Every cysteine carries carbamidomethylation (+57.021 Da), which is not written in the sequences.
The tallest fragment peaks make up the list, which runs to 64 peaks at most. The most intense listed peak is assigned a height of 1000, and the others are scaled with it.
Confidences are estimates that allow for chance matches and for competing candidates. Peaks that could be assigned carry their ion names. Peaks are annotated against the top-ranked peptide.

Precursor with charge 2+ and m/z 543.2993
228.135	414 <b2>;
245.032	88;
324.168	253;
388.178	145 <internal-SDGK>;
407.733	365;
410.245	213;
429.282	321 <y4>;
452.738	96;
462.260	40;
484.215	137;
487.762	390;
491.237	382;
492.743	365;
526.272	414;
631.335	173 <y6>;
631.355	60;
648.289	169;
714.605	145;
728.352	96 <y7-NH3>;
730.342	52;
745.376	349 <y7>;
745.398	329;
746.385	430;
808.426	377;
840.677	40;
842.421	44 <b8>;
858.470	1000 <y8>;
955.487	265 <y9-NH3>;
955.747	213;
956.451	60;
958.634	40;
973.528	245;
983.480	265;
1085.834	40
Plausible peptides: {"LNLNSDGKPK": 0.99}
Precursor mass error: -3.3 ppm | Intensity explained: 35% | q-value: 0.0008 | Protein: Phosphatidylinositol 4,5-bisphosphate-binding protein SLM1 (SLM1, P40485) | Residues: 596-605 | Residues whose order the peaks leave open: L1-N2, S5-D6, G7-K8, P9-K10

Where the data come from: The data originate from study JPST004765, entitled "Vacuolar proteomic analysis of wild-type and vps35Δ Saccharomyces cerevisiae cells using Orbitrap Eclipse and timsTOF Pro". This sample is of Saccharomyces cerevisiae origin. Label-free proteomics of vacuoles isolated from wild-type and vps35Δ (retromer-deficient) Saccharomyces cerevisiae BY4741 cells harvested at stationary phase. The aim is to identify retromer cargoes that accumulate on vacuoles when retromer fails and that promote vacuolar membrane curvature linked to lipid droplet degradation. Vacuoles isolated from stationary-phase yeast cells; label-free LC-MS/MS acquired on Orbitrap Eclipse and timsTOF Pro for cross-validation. Experimental condition: strain: BY4741; material: isolated vacuoles; genotype: wild type; time: stationary phase. Proteolysis: trypsin.